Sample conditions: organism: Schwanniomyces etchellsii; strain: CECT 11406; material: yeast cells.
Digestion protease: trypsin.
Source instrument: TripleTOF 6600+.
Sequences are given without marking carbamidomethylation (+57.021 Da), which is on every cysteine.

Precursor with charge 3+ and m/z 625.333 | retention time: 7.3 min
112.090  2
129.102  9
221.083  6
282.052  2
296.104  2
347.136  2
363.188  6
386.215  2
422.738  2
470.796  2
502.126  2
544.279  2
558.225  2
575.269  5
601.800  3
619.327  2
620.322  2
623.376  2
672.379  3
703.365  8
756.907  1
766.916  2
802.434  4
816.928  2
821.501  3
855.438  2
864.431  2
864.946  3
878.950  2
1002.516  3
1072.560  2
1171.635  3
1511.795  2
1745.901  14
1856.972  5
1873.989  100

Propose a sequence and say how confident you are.
KNVSDKVTEAVKPDSEK (99%)

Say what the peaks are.
129.102 y1-18
363.188 y3
386.215 b7^2
544.279 b5
575.269 y5
619.327 precursor-18^3
672.379 b6
703.365 y6
802.434 y7
855.438 b16-18^2
864.431 b16^2
864.946 y16-17^2
1002.516 y9
1072.560 b10
1171.635 b11
1511.795 b14
1745.901 y16
1873.989 precursor

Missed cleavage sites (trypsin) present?
Yes, 2; the enzyme did not cut after K1 and K6.

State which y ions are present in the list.
y3, y5, y6, y7, y9 and y16.